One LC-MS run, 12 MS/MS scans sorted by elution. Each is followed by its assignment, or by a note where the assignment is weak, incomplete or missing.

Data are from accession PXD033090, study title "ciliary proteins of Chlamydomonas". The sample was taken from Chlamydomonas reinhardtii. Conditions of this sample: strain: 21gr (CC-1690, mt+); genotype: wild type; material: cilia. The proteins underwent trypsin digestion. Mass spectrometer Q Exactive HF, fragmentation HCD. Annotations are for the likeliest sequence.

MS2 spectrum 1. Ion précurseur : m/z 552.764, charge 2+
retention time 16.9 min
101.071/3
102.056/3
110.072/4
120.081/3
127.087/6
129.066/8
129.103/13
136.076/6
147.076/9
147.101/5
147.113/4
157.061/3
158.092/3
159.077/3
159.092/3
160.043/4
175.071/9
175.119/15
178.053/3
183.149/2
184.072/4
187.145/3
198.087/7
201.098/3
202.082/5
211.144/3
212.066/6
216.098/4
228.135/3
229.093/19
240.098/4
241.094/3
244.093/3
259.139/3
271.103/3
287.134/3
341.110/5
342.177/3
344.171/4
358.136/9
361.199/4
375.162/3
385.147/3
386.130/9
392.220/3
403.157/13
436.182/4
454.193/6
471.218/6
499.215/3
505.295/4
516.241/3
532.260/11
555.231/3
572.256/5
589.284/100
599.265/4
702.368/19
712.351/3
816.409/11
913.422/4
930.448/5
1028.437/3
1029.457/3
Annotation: nothing assigned
Best candidate: no reliable match
Neutral mass: 1103.513 Da

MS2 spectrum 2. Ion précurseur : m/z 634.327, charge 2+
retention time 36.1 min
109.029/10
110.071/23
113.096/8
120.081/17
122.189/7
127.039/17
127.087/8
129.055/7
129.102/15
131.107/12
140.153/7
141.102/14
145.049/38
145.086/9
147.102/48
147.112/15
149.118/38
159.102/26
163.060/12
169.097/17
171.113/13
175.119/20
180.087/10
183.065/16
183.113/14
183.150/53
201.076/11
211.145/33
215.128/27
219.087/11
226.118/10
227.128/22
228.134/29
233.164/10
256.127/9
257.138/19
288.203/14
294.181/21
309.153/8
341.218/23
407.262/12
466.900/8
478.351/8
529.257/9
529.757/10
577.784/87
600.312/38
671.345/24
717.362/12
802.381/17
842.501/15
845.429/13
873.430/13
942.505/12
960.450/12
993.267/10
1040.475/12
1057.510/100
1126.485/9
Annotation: 175.119 -> y1 +R; 600.312 -> y6; 671.345 -> y7 +A; 802.381 -> y8 +M; 873.430 -> y9 +A; 960.450 -> y10 +S; 1057.510 -> y11 +P; 529.257 -> y11 2+; 577.784 -> y12 2+ +P; 211.145 -> b2 +LP; 1040.475 -> y11-NH3; 183.150 -> a2; 256.127 -> internal PSA; 529.757 -> y11 2+ M+1
Best candidate: LPPSAMAPSPSGR
Est. probability: 0.99
Theoretical neutral mass: 1266.6391 Da
Bond coverage: 8 of 12
Neutral mass: 1266.639 Da
Order not shown by the fragments: P8-G12

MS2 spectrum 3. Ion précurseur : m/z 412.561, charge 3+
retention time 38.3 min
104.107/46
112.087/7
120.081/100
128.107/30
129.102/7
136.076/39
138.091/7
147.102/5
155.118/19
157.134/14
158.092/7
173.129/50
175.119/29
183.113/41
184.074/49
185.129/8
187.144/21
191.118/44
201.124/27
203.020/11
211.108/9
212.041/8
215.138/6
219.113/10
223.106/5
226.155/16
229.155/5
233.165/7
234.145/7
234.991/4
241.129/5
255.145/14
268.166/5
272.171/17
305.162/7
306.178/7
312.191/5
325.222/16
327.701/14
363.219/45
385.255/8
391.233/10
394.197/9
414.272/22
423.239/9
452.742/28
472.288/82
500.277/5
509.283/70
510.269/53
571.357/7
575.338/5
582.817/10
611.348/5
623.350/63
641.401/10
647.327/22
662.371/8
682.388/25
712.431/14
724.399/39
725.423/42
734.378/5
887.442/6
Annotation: 175.119 -> y1 +R; 647.327 -> y5; 452.742 -> y7 2+ +TR; 509.283 -> y8 2+ +I; 582.817 -> y9 2+ +F; 219.113 -> b2 +AF; 158.092 -> y1-NH3; 305.162 -> y2-NH3; 887.442 -> y7-NH3; 500.277 -> y8-H2O 2+; 191.118 -> a2; 112.087 -> imm(R-NH3); 120.081 -> imm(F)
Best candidate: AFITRPNNFR
Est. probability: 0.95
Theoretical neutral mass: 1234.6571 Da
Bond coverage: 5 of 9
Neutral mass: 1234.661 Da
Order not shown by the fragments: T4-R5, P6-F9
Apparently also in the isolation window: VTLSTFR/2 at m/z 412.24, with 201.124 -> b2; 423.239 -> y3; 510.269 -> y4; 623.350 -> y5; 724.399 -> y6

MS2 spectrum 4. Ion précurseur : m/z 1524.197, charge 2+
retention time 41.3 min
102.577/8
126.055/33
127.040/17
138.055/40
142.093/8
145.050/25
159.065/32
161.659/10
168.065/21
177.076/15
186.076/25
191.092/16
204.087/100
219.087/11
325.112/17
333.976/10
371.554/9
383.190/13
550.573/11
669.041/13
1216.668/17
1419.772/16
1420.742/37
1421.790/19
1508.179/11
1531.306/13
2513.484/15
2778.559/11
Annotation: nothing assigned
Best candidate: not identified
Neutral mass: 3046.379 Da

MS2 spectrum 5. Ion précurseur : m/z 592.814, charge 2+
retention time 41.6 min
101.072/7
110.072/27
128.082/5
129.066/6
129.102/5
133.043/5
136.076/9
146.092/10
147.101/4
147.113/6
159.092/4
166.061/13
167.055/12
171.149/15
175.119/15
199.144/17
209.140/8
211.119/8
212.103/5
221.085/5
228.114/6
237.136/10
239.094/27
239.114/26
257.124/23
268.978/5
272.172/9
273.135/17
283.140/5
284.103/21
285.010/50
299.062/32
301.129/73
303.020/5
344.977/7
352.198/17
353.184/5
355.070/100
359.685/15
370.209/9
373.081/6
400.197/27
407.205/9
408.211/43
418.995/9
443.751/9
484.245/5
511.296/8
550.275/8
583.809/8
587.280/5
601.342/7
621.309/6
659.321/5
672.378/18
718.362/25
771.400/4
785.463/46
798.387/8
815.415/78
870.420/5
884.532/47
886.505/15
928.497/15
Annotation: 175.119 -> y1 +R; 550.275 -> y6; 621.309 -> y7 +A; 718.362 -> y8 +P; 359.685 -> y8 2+; 815.415 -> y9 +P; 408.211 -> y9 2+; 928.497 -> y10 +L; 257.124 -> b2 +QQ; 370.209 -> b3 +L; 798.387 -> y9-NH3; 239.114 -> b2-H2O; 352.198 -> b3-H2O; 353.184 -> b3-NH3; 101.072 -> a1; 583.809 -> p-H2O 2+; 283.140 -> internal PAGG
Best candidate: QQLPPAGGFGGR
Est. probability: 0.98
Theoretical neutral mass: 1183.6098 Da
Bond coverage: 6 of 11
Neutral mass: 1183.613 Da
Order not shown by the fragments: G7-G11
Apparently also in the isolation window: YHVLAANLGAR/2 at m/z 592.83, with 301.129 -> b2; 400.197 -> b3; 601.342 -> y6; 672.378 -> y7; 785.463 -> y8; 884.532 -> y9

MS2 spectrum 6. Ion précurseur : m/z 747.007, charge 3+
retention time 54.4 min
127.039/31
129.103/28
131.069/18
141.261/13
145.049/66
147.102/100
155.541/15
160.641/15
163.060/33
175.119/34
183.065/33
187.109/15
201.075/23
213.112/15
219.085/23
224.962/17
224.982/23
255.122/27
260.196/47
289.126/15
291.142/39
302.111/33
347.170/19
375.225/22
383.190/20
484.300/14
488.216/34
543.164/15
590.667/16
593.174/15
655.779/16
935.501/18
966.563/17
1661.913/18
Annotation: nothing assigned
Best candidate: none found
Neutral mass: 2237.999 Da

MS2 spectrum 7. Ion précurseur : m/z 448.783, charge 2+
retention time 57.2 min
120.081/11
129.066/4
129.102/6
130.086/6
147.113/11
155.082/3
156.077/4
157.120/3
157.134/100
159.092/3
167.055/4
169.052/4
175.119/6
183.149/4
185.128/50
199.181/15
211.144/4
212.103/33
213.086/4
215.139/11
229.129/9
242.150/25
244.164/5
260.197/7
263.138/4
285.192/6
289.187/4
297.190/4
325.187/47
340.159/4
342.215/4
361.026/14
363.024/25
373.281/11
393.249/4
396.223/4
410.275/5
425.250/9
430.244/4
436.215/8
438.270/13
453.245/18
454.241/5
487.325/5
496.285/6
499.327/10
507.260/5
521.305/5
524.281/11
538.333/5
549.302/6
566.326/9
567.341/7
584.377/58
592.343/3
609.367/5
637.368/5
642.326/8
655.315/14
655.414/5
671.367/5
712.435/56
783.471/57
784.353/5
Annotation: 175.119 -> y1 +R; 487.325 -> y3 +RR; 584.377 -> y4 +P; 655.414 -> y5 +A; 783.471 -> y6 +Q; 242.150 -> b2 +LQ; 567.341 -> y4-NH3; 285.192 -> a3
Best candidate: LQAPRRR
Est. probability: 0.75
Neutral mass: 895.551 Da

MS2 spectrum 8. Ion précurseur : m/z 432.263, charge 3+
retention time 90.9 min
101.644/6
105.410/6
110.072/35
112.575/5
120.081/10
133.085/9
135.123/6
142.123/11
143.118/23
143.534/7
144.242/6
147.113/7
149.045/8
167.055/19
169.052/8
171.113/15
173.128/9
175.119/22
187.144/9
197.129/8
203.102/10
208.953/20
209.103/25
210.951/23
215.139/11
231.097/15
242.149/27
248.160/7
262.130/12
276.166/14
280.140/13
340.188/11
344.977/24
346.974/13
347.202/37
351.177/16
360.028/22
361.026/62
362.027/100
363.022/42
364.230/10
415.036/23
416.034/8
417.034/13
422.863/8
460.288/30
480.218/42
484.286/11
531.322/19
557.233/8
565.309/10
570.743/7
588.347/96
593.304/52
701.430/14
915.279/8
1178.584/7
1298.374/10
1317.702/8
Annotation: nothing assigned
Best candidate: unknown
Neutral mass: 1293.767 Da
Seems to contain ions of: HAAAELLGALATR/3 at m/z 431.91, with 175.119 -> y1; 209.103 -> b2; 276.166 -> y2; 280.140 -> b3; 347.202 -> y3; 351.177 -> b4; 460.288 -> y4; 480.218 -> b5; 531.322 -> y5; 588.347 -> y6; 593.304 -> b6; 701.430 -> y7

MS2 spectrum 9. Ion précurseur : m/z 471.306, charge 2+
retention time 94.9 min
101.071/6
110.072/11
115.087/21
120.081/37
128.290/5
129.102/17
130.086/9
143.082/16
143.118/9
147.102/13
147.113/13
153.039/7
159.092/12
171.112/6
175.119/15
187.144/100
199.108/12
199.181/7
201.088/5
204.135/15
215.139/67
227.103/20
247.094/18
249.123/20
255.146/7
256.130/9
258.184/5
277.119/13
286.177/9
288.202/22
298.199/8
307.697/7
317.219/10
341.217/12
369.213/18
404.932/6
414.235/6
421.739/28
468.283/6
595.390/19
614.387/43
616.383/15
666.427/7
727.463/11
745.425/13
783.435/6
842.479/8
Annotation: 147.113 -> y1 +K; 614.387 -> y5; 307.697 -> y5 2+; 215.139 -> b2 +IT; 129.102 -> y1-H2O; 130.086 -> y1-NH3; 258.184 -> y2-NH3; 187.144 -> a2; 468.283 -> internal LEPK
Best candidate: ITLLEPKK
Est. probability: 0.25
Neutral mass: 940.597 Da
Apparently also in the isolation window: VPELWLGK/2 at m/z 471.28, with 204.135 -> y2; 317.219 -> y3; 616.383 -> y5; 745.425 -> y6; 842.479 -> y7

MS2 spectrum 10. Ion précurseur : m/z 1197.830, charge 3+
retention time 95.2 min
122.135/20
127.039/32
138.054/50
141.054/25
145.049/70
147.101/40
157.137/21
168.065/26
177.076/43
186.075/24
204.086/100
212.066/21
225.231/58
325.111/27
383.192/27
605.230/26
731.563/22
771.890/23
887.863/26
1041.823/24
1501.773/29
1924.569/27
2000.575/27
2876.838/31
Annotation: nothing assigned
Best candidate: none found
Neutral mass: 3590.468 Da

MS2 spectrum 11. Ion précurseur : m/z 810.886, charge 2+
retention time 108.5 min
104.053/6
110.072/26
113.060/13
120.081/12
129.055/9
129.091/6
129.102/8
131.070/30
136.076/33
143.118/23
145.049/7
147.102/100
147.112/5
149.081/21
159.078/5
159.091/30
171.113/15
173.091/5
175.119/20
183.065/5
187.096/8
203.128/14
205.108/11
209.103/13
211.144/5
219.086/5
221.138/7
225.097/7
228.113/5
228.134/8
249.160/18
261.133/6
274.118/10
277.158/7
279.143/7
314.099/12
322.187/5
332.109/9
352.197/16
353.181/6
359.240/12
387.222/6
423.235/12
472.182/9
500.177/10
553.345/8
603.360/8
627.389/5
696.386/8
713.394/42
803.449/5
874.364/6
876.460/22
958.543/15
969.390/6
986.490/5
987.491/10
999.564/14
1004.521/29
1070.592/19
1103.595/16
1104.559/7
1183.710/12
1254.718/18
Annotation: 175.119 -> y1 +R; 359.240 -> y3 +LA; 713.394 -> y7; 876.460 -> y8 +Y; 1004.521 -> y9 +Q; 1103.595 -> y10 +V; 332.109 -> b3 +EDS; 987.491 -> y9-NH3; 314.099 -> b3-H2O; 500.177 -> b4-H2O; 136.076 -> imm(Y); 159.091 -> imm(W)
Best candidate: EDSWVQYPAADLAR
Est. probability: 0.98
Theoretical neutral mass: 1619.7580 Da
Bond coverage: 7 of 13
Neutral mass: 1619.757 Da
Order not shown by the fragments: E1-S3, P8-D11, L12-A13

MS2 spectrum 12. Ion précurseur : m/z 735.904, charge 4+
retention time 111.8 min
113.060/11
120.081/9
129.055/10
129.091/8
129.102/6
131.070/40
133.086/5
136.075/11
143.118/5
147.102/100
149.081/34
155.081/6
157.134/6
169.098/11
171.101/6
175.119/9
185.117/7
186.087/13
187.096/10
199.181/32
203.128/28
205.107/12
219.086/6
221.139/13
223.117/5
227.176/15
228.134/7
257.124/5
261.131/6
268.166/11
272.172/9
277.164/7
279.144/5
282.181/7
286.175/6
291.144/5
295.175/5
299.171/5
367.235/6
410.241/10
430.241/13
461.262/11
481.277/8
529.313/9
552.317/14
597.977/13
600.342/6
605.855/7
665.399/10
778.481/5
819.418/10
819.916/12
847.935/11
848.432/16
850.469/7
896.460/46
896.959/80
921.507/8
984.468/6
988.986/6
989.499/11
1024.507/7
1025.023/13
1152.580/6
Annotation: nothing assigned
Best candidate: no peptide assigned
Neutral mass: 2939.587 Da